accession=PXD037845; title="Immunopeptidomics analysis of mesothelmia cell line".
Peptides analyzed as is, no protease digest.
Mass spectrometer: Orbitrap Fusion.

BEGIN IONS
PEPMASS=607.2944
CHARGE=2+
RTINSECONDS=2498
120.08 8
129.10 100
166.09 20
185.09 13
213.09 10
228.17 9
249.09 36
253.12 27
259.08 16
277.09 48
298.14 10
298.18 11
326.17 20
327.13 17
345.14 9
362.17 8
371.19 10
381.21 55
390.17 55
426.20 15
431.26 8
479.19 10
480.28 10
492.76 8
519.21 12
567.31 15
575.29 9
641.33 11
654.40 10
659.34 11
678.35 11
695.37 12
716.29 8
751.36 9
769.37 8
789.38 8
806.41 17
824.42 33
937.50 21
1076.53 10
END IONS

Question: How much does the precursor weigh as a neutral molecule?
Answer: 1212.574 Da, the result of (m/z minus 1.00728) times 2.

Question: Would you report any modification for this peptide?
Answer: The answer is yes: oxidation on M1.

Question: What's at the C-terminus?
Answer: The residue is phenylalanine (F).

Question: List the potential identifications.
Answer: M(+15.99)EIEQSVKSF, probability 0.99

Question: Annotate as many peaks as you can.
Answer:
ion	m/z
y3	381.21
b3	390.17
b2	277.09
a2	249.09
y7	824.42
y2	253.12
y8	937.50
y1	166.09
b3-CH4SO	326.17
y7-H2O	806.41
EQS-H2O internal	327.13
b2-H2O	259.08
y5	567.31
y6	695.37
b4	519.21
y6-NH3	678.35
y4	480.28
IEQ internal	371.19
b2-CH4SO	213.09
prec-CH4SO++	575.29
VK internal	228.17
EQS internal	345.14
b7-CH4SO	769.37
Imm-F	120.08
b6-H2O	716.29
a3	362.17

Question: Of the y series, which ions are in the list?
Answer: y1, y2, y3, y4, y5, y6, y7 and y8.

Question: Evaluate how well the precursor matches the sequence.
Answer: The expected m/z is 607.2921, making the error +3.8 ppm.

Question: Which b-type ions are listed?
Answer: b2, b3 and b4.

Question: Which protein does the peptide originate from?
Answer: Keratinocyte-associated transmembrane protein 2 (KCT2, Q8NC54), residues 176 to 185.